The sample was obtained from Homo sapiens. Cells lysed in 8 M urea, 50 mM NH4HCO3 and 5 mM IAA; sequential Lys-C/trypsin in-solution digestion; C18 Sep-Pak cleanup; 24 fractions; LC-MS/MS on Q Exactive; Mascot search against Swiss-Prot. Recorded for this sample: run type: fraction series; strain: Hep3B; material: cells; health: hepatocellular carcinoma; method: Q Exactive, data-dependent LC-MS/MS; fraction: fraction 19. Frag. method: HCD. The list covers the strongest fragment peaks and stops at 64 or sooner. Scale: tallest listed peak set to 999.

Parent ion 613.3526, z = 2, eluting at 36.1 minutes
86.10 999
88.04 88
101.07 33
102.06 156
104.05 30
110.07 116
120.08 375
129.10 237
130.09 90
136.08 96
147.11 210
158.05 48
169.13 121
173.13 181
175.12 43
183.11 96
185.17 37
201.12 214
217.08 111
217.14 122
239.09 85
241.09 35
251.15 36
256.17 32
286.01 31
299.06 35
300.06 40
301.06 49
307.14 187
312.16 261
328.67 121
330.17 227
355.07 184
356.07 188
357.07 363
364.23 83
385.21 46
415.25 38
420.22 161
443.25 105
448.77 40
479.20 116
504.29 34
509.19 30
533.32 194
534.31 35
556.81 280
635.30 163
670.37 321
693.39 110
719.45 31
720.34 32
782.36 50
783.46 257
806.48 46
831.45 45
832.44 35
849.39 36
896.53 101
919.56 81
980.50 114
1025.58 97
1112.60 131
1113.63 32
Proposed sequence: LSEILHLLC[Carbamidomethyl]K
Chance of being right: 0.99
Runners-up: none in contention
Modified residues: carbamidomethylation on C9
Calculated mass: 1224.6900 Da
Precursor mass error: +0.5 ppm
Explained intensity: 64%
Bonds covered: 9 of 9
Source protein: Eukaryotic translation initiation factor 4 gamma 3 (EIF4G3, O43432)
Location: 1356-1365
Organism: Homo sapiens
Neutral mass: 1224.691 Da
Residues the ladder does not order: none
Ion assignments:
ion	m/z
y1	147.11
y2	307.14
y3	420.22
y4	533.32
y5	670.37
y6	783.46
y7	896.53
y7++	448.77
y8	1025.58
y9	1112.60
y9++	556.81
b2	201.12
b3	330.17
b4	443.25
b6	693.39
b7	806.48
b8	919.56
y1-H2O	129.10
y1-NH3	130.09
y8-H2O++	504.29
b2-H2O	183.11
b3-H2O	312.16
a2	173.13
a4	415.25
int. SE	217.08
int. LH	251.15
int. ILH	364.23
immonium L/I	86.10
immonium E	102.06
immonium H	110.07